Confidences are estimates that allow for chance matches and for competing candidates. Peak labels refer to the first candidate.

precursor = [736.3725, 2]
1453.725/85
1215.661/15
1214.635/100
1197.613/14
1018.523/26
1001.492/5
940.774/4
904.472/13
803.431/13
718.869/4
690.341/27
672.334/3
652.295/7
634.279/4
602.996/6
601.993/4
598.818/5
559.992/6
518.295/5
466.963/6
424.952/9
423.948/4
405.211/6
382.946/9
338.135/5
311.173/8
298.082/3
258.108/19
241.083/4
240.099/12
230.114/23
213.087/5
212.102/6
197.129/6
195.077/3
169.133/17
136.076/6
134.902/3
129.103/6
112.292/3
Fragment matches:
405.211 y4
518.295 y5 +I
690.341 y7 +GD
803.431 y8 +L
904.472 y9 +T
1018.523 y10 +N
1214.635 y12 +PV
672.334 y13++ +E
258.108 b2 +QE
129.103 y1-H2O
1001.492 y10-NH3
1197.613 y12-NH3
598.818 y12-H2O++
240.099 b2-H2O
241.083 b2-NH3
338.135 b3-NH3
652.295 b6-NH3
230.114 a2
169.133 int PV-CO
197.129 int PV
311.173 int PVN
Likeliest peptide: QEPVNTLGDISGNK
ID confidence: 0.99
Elemental formula: C61H102N18O24
Monoisotopic mass: 1470.7314 Da
Matched intensity: 64%
Cleavages seen: 8 of 13
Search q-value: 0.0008
Species: Homo sapiens
Residues whose order the peaks leave open: P3-V4, G8-D9, S11-K14

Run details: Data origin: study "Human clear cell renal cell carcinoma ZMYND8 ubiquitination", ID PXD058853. Source species: Homo sapiens. Conditions of this sample: strain: HEK293T; material: cell lysate immunoprecipitate; genotype: overexpression of tagged ZMYND8, ubiquitin and SPOP. Protease: trypsin. Acquisition instrument: LTQ Orbitrap Elite. Charge deconvolution was applied to those fragments whose charge was readable.